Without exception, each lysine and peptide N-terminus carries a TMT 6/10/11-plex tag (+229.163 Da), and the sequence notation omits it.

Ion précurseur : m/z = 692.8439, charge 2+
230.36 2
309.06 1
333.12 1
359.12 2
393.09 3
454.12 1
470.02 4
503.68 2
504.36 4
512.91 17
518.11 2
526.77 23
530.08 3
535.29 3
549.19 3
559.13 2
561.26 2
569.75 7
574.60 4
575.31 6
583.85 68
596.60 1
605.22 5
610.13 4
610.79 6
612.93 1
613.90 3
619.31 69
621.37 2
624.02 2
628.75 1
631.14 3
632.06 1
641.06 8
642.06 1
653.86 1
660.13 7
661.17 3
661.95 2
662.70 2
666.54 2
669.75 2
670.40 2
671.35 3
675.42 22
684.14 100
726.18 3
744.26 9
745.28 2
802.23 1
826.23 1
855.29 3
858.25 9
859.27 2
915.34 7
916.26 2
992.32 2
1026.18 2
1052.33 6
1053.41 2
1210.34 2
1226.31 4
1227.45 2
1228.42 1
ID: YHTINGHNAE
Est. probability: 99%
PTMs: only the fixed ones
Chemical formula: C57[13C]4H90N17[15N]O19
Calculated mass: 1383.6734 Da
Precursor mass error: -0.1 ppm
Intensity explained: 69%
Backbone bonds with an ion: 9 of 9
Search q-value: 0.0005
Protein: Heterogeneous nuclear ribonucleoproteins A2/B1 (HNRNPA2B1, P22626)
Organism: Homo sapiens
Measured neutral mass: 1383.673 Da
Specificity: one end was not made by the enzyme
Stretches of unproven order: none
Fragment annotation:
393.09  b1
470.02  y4
526.77  b7^2
530.08  b2
583.85  b8^2
619.31  b9^2
631.14  b3
632.06  b3 isotope
641.06  y6
642.06  y6 isotope
684.14  precursor-H2O^2
726.18  b4-H2O
744.26  b4
745.28  b4 isotope
855.29  y8
858.25  b5
859.27  b5 isotope
915.34  b6
916.26  b6 isotope
1052.33  b7
1053.41  b7 isotope

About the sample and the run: The origin of the sample is Homo sapiens. The sample: strain: WM3918; material: melanoma cells; genotype: CRKL overexpression; extract: anti-V5 immunoprecipitation; multiplexed groups: V5-tagged CRKL bait (6 replicates) and untagged CRKL control (5 replicates). Digestion of the proteins employed trypsin. For these measurements the instrument was Orbitrap Fusion Lumos and fragmentation was done by CID. Fragments were measured at unit resolution, so match them within 0.5 m/z.